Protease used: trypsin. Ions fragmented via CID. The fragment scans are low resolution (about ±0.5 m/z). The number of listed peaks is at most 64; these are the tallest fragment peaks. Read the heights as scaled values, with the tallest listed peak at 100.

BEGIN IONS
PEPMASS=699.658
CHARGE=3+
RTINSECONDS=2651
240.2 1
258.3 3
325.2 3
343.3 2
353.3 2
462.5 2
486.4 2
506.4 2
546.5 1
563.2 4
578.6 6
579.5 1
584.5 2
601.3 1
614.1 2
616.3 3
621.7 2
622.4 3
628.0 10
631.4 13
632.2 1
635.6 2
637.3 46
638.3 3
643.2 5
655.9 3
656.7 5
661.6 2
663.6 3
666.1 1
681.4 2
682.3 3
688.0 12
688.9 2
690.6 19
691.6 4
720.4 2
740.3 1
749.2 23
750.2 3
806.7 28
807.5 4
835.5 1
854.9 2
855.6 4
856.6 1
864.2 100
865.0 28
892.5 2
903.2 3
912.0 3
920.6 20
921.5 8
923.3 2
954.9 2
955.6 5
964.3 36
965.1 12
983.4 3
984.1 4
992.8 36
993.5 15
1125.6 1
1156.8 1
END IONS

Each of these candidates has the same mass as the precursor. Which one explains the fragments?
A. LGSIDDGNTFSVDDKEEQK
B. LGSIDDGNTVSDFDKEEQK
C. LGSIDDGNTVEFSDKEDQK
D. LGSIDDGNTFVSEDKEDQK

B, LGSIDDGNTVSDFDKEEQK.

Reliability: 0.99
Peak labels: 864.2 = y15++, 637.3 = y17-H2O+++, 964.3 = y17++, 992.8 = y18++, 806.7 = y14++, 749.2 = y13++, 920.6 = y16++, 563.2 = y9++, 983.4 = y18-H2O++, 663.6 = y11++, 614.1 = y16+++, 1125.6 = y9+